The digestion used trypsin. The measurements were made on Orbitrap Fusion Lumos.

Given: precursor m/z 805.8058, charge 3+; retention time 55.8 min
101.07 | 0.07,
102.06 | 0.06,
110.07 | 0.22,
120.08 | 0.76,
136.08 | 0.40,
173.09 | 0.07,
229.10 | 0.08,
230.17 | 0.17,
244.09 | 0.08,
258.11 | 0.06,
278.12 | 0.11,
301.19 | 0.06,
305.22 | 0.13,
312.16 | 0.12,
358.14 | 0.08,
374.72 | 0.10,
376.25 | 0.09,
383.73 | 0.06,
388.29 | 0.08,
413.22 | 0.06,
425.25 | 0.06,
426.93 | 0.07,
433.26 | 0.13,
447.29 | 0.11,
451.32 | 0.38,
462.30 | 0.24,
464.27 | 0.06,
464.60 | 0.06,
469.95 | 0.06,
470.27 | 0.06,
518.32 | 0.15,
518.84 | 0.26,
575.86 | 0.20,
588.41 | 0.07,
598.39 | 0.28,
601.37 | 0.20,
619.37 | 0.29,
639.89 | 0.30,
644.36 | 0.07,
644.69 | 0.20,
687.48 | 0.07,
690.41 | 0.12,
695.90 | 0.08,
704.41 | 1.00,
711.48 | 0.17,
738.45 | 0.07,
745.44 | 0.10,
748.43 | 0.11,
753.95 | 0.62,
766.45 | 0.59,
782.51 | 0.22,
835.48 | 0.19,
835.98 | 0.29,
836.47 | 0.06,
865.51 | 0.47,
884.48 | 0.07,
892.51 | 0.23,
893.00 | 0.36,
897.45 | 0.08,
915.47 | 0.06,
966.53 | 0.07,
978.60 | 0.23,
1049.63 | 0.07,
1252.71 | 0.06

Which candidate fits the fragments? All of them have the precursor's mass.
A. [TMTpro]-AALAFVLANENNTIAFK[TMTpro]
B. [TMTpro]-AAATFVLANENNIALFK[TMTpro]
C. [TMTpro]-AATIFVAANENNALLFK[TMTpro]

[TMTpro]-AAATFVLANENNIALFK[TMTpro], labeled B. Looking at matched b and y ions, we get 6 for A, 13 for B and 8 for C.

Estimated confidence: high, 99%
Ions assigned:
  102.06 Imm-E
  120.08 Imm-F
  305.22 cleaved tag
  376.25 b1
  413.22 int(NNIA)
  447.29 b2
  451.32 y1
  518.32 b3
  598.39 y2
  601.37 b4-H2O
  619.37 b4
  711.48 y3
  738.45 a5
  748.43 b5-H2O
  766.45 b5
  782.51 y4
  865.51 b6
  978.60 b7
  1049.63 b8
  1252.71 y8